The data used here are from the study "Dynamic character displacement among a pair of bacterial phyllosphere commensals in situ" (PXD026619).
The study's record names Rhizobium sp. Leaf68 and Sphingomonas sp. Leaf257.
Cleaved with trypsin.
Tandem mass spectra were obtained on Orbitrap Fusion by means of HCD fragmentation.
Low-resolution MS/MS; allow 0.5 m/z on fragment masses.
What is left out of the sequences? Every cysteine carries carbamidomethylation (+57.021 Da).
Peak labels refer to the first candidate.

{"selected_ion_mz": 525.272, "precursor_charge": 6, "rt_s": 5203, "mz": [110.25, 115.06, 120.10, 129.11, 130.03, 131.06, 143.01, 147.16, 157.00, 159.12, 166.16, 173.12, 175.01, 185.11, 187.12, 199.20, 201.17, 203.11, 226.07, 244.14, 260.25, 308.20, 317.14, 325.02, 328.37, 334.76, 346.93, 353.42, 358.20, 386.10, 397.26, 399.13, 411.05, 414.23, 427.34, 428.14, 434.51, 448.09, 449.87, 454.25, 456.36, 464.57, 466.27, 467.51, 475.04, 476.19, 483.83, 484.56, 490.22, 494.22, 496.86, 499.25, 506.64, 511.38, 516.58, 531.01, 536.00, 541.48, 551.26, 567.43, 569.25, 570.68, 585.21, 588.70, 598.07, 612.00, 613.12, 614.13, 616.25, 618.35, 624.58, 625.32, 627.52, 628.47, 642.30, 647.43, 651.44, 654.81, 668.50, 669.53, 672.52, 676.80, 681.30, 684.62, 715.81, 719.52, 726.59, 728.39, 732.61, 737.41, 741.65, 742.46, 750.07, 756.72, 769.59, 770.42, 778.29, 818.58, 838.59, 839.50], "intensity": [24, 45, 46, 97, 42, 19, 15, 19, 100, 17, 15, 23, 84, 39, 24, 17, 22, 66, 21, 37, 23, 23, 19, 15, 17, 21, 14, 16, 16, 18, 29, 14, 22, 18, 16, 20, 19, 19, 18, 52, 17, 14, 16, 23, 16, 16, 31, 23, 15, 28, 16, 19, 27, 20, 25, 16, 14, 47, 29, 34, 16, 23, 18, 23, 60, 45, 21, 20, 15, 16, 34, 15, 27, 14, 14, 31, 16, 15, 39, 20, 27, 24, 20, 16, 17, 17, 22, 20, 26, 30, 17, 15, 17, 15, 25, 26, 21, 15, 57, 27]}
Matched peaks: 129.11 [y1-H2O], 203.11 [b2], 598.07 [y11++], 838.59 [y8], 454.25 [y4], 541.48 [y10++], 120.10 [F immonium], 668.50 [y6], 185.11 [b2-H2O], 567.43 [y5], 483.83 [y9++], 397.26 [y3], 839.50 [y8 iso1], 732.61 [y14++], 260.25 [y2], 669.53 [y6 iso1], 147.16 [y1], 651.44 [y6-NH3], 476.19 [b5]
Best candidate: SDSDATHTPMFHQVEGLVIDKGITLGHLK (near certain, 99%)
Molecular formula: C138H220N38O44S; Monoisotopic mass: 3145.5866 Da; Source protein: Phenylalanine--tRNA ligase alpha subunit (pheS, A0A147IWV3); Precursor neutral mass: 3145.588 Da